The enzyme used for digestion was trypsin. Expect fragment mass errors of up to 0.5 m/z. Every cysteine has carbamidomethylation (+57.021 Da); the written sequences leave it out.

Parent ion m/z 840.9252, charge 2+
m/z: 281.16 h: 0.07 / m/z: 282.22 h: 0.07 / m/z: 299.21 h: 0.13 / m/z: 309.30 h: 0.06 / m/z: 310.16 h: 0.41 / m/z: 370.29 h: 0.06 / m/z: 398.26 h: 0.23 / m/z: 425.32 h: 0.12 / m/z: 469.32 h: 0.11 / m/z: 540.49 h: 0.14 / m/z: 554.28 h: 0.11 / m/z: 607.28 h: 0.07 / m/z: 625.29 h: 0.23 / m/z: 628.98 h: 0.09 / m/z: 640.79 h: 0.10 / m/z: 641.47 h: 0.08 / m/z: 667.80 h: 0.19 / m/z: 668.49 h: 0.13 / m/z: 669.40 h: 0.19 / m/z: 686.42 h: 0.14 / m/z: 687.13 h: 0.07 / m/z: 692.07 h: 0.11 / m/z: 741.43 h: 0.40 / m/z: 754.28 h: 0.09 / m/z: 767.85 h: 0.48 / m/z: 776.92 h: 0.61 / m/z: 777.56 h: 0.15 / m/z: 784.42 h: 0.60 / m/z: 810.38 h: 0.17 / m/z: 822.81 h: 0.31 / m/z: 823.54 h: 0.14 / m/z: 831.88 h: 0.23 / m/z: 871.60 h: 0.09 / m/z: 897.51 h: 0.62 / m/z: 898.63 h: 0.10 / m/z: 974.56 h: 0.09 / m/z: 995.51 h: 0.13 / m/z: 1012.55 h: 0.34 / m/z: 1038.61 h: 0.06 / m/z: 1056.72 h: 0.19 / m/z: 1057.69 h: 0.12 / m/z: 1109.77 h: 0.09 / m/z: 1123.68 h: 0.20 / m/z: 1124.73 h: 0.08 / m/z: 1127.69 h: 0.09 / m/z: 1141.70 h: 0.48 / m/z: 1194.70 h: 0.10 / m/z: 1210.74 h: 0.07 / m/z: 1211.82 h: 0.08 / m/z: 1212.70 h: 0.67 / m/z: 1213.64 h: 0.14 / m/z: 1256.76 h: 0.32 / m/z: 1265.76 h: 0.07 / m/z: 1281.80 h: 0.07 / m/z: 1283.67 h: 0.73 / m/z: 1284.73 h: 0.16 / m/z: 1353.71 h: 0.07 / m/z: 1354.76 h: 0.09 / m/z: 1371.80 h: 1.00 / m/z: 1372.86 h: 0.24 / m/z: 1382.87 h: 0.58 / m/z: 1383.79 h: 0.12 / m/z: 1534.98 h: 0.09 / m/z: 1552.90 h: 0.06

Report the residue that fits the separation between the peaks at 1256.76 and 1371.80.
Observed difference: 115.04. Matching residue: aspartate (D). Residue mass: 115.03.

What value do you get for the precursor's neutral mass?
Evaluating 2 × (m/z − 1.00728) gives 1679.836 Da.

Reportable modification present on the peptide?
No modification to report.

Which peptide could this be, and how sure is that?
KAVVAAEDSGKAEDYK
Estimated confidence: firm, 99%
Lower-ranked matches: none close

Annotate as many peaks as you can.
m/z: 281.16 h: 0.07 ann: b3-18 / m/z: 282.22 h: 0.07 ann: b3-17 / m/z: 299.21 h: 0.13 ann: b3 / m/z: 309.30 h: 0.06 ann: unknown / m/z: 310.16 h: 0.41 ann: y2 / m/z: 370.29 h: 0.06 ann: a4 / m/z: 398.26 h: 0.23 ann: b4 / m/z: 425.32 h: 0.12 ann: y3 / m/z: 469.32 h: 0.11 ann: b5 / m/z: 540.49 h: 0.14 ann: b6 / m/z: 554.28 h: 0.11 ann: y4 / m/z: 607.28 h: 0.07 ann: unknown / m/z: 625.29 h: 0.23 ann: y5 / m/z: 628.98 h: 0.09 ann: b13^2 / m/z: 640.79 h: 0.10 ann: unknown / m/z: 641.47 h: 0.08 ann: a7 / m/z: 667.80 h: 0.19 ann: unknown / m/z: 668.49 h: 0.13 ann: unknown / m/z: 669.40 h: 0.19 ann: b7 / m/z: 686.42 h: 0.14 ann: b14^2 / m/z: 687.13 h: 0.07 ann: unknown / m/z: 692.07 h: 0.11 ann: y13^2 / m/z: 741.43 h: 0.40 ann: y14^2 / m/z: 754.28 h: 0.09 ann: unknown / m/z: 767.85 h: 0.48 ann: unknown / m/z: 776.92 h: 0.61 ann: y15^2 / m/z: 777.56 h: 0.15 ann: unknown / m/z: 784.42 h: 0.60 ann: b8 / m/z: 810.38 h: 0.17 ann: y7 / m/z: 822.81 h: 0.31 ann: unknown / m/z: 823.54 h: 0.14 ann: unknown / m/z: 831.88 h: 0.23 ann: p-18^2 / m/z: 871.60 h: 0.09 ann: b9 / m/z: 897.51 h: 0.62 ann: y8 / m/z: 898.63 h: 0.10 ann: y8 iso1 / m/z: 974.56 h: 0.09 ann: unknown / m/z: 995.51 h: 0.13 ann: y9-17 / m/z: 1012.55 h: 0.34 ann: y9 / m/z: 1038.61 h: 0.06 ann: b11-18 / m/z: 1056.72 h: 0.19 ann: b11 / m/z: 1057.69 h: 0.12 ann: b11 iso1 / m/z: 1109.77 h: 0.09 ann: b12-18 / m/z: 1123.68 h: 0.20 ann: unknown / m/z: 1124.73 h: 0.08 ann: unknown / m/z: 1127.69 h: 0.09 ann: b12 / m/z: 1141.70 h: 0.48 ann: y10 / m/z: 1194.70 h: 0.10 ann: y11-18 / m/z: 1210.74 h: 0.07 ann: unknown / m/z: 1211.82 h: 0.08 ann: unknown / m/z: 1212.70 h: 0.67 ann: y11 / m/z: 1213.64 h: 0.14 ann: y11 iso1 / m/z: 1256.76 h: 0.32 ann: b13 / m/z: 1265.76 h: 0.07 ann: y12-18 / m/z: 1281.80 h: 0.07 ann: unknown / m/z: 1283.67 h: 0.73 ann: y12 / m/z: 1284.73 h: 0.16 ann: y12 iso1 / m/z: 1353.71 h: 0.07 ann: b14-18 / m/z: 1354.76 h: 0.09 ann: b14-17 / m/z: 1371.80 h: 1.00 ann: b14 / m/z: 1372.86 h: 0.24 ann: b14 iso1 / m/z: 1382.87 h: 0.58 ann: y13 / m/z: 1383.79 h: 0.12 ann: y13 iso1 / m/z: 1534.98 h: 0.09 ann: b15 / m/z: 1552.90 h: 0.06 ann: y15

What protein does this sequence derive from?
Uncharacterized protein SAV0968 (SAV0968, Q99VC2), residues 62 to 77.

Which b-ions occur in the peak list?
b3, b4, b5, b6, b7, b8, b9, b11, b12, b13, b14 and b15.

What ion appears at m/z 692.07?
The identity of the m/z 692.07 peak is y13^2: the last 13 residues (VAAEDSGKAEDYK), charge 2+.

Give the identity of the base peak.
The m/z 1371.80 peak is b14, meaning the first 14 residues (KAVVAAEDSGKAED), charge 1+.